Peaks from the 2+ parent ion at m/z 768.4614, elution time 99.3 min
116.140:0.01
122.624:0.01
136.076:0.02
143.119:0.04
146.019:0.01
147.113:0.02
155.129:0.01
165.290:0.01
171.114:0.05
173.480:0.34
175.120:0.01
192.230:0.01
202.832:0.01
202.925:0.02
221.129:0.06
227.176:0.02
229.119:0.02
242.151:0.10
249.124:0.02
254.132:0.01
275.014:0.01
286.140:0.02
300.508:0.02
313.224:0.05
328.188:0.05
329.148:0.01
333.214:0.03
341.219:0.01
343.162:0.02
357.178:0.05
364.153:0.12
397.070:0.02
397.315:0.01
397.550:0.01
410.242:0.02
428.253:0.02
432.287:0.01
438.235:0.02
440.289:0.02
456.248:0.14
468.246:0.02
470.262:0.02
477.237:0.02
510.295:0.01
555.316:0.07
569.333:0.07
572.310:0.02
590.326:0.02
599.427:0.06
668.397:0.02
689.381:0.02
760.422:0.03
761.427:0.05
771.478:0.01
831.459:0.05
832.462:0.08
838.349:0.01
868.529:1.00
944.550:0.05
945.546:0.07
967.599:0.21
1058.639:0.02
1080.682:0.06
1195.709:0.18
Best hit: IGAVDLVPGDVVLLR (0.99)
Theoretical neutral mass: 1534.9083 Da
Precursor mass error: -0.0 ppm
Cleavages seen: 9 of 14
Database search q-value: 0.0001
Protein match: Cation-transporting ATPase, E1-E2 family (DVU_1993, Q72AJ9)
Taxon: Nitratidesulfovibrio vulgaris
Neutral mass: 1534.908 Da
Order taken from the database: I1-G2, G9-D10, V11-L14
Peak labels: 868.529 y8; 967.599 y9; 1195.709 y11; 456.248 b5; 242.151 b3; 569.333 b6; 599.427 y5; 1080.682 y10; 171.114 b2; 328.188 internal VDL; 313.224 a4; 143.119 a2; 438.235 b5-H2O; 428.253 a5; 286.140 internal AVD; 229.119 internal DL; 343.162 internal GAVD; 668.397 b7; 468.246 internal PGDVV; 227.176 internal LL; 341.219 b4; 771.478 y7; 175.120 y1
Probable co-eluting peptide: TFDLLLAAQEVSVK, charge 2, m/z 767.43; its peaks: 147.113 y1; 249.124 b2; 333.214 y3; 364.153 b3; 432.287 y4; 477.237 b4; 760.422 y7; 831.459 y8; 944.550 y9

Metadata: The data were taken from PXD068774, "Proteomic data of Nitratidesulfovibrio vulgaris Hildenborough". The sample was obtained from Nitratidesulfovibrio vulgaris str. Hildenborough. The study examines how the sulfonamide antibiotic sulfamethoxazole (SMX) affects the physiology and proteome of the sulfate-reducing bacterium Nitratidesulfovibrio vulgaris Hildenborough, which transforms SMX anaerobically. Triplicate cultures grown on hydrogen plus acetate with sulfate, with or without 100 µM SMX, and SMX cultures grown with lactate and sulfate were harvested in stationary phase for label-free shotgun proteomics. Experimental condition: strain: Hildenborough DSM 644; material: whole cell pellet; treatment: no sulfamethoxazole; dose: 0 µM; medium: hydrogen, acetate, sulfate; time: day 31, late stationary phase; extract: tryptic digest of crude extract. Enzyme: trypsin. Instrument used: Orbitrap Fusion. Fragmentation used: HCD.